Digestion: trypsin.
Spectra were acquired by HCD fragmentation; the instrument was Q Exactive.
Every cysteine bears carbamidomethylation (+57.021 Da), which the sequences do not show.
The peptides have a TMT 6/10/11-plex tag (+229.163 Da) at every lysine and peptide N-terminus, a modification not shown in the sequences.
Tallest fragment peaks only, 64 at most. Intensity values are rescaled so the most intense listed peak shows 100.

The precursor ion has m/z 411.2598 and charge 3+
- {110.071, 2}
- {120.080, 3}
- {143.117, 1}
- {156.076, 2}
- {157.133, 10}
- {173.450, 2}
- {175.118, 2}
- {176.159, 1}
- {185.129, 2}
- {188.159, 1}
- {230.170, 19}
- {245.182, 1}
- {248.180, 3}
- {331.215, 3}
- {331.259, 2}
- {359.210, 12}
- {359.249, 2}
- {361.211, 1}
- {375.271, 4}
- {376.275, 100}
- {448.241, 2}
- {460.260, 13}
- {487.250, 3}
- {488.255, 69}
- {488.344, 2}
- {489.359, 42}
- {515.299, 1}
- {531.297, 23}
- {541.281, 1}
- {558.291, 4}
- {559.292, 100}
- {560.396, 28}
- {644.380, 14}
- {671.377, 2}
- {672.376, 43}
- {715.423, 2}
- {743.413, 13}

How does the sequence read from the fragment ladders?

The 3+ precursor ion, m/z 411.2598, has neutral mass 1230.758 Da.

Start at 19.018 (water plus a proton) and follow the y series from the C-terminus:
y1 376.275: +357.257 = K(+229.16)
y2 489.359: +113.084 = L/I
y3 560.396: +71.037 = A
From the final y ion to the whole peptide (MH+): 671.37 = a gap, left open

b ladder as read from the N-terminus, with a proton (1.007) as the base:
b1 359.210: +358.203 = E with the terminal +229.16
b2 488.255: +129.045 = E
b3 559.292: +71.037 = A
b4 672.376: +113.084 = L/I
b5 743.413: +71.037 = A
Step from the last b ion to MH+ less water: 470.34 = maybe K(+229.16) + L/I; order not shown

We match the spectrum to EEALAIK, calculated mass 1230.759 Da. These steps cannot tell L from I.

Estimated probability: 0.98
Explained peaks: 157.133 [int(AL-CO)] | 185.129 [int(AL)] | 230.170 [cleaved tag] | 245.182 [y2^2] | 331.215 [a1] | 359.210 [b1] | 359.249 [y1-NH3] | 376.275 [y1] | 460.260 [a2] | 488.255 [b2] | 489.359 [y2] | 531.297 [a3] | 541.281 [b3-H2O] | 559.292 [b3] | 560.396 [y3] | 644.380 [a4] | 672.376 [b4] | 715.423 [a5] | 743.413 [b5]